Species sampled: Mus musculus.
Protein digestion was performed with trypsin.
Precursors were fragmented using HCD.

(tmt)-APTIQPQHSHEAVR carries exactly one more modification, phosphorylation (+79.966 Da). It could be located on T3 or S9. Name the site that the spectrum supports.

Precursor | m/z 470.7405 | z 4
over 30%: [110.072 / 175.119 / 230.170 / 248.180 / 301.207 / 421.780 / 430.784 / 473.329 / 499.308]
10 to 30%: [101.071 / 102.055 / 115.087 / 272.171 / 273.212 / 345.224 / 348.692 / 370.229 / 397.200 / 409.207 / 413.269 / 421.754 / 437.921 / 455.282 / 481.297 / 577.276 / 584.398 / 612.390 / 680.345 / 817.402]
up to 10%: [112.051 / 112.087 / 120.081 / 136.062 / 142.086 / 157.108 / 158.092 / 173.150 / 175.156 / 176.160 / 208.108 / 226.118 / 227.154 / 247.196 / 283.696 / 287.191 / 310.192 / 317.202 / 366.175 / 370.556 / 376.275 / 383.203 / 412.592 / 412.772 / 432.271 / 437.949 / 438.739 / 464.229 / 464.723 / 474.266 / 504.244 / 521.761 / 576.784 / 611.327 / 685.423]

The observation of b3 at 499.308 and b4 at 612.390 is consistent with S9 and inconsistent with T3. Site: S9. Peptide: (tmt)-APTIQPQHS(ph)HEAVR.

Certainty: 99%
Matched peaks: 101.071 Imm-Q, 102.055 Imm-E, 110.072 Imm-H, 112.087 Imm-R-NH3, 157.108 y1-H2O, 158.092 y1-NH3, 175.119 y1, 230.170 tag ion, 273.212 a1, 301.207 b1, 345.224 y3, 409.207 y7-H3PO4++, 474.266 y4, 481.297 b3-H2O, 499.308 b3, 521.761 y9-H3PO4++, 584.398 a4, 611.327 y5, 612.390 b4, 680.345 y6-H3PO4, 817.402 y7-H3PO4